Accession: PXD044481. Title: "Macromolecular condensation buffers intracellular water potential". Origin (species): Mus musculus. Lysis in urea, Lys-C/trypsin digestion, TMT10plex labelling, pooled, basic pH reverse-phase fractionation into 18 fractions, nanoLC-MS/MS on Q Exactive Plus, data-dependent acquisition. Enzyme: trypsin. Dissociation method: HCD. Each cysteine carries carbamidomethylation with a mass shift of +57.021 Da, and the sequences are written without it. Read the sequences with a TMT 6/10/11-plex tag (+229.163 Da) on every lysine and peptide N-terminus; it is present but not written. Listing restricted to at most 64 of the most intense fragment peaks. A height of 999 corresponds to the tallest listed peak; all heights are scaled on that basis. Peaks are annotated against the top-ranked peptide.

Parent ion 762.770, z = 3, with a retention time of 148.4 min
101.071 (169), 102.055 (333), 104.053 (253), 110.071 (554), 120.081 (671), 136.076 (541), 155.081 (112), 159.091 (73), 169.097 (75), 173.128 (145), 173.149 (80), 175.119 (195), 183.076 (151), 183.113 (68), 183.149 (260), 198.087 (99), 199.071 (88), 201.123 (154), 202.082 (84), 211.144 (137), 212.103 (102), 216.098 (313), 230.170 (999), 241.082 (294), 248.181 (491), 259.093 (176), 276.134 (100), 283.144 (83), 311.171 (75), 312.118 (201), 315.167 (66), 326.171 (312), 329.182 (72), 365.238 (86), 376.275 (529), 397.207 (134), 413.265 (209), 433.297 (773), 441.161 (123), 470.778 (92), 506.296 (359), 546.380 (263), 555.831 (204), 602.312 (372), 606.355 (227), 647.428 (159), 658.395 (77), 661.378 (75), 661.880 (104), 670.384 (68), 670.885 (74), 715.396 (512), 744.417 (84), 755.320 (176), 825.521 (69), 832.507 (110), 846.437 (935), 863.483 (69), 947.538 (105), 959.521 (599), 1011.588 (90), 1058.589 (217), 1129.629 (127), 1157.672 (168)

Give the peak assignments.
104.053 = M immonium, 159.091 = W immonium, 230.170 = cleaved tag, 311.171 = internal NTL-H2O, 326.171 = internal PLD, 329.182 = internal NTL, 376.275 = y1, 397.207 = internal APLD, 433.297 = y2, 546.380 = y3, 602.312 = b3, 647.428 = y4, 715.396 = b4, 832.507 = y6, 846.437 = b5, 947.538 = y7, 959.521 = b6, 1058.589 = b7, 1129.629 = b8, 1157.672 = y9

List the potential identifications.
  WADLMLVAPLDANTLGK [0.99]

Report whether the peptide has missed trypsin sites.
None.

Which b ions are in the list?
b3, b4, b5, b6, b7 and b8.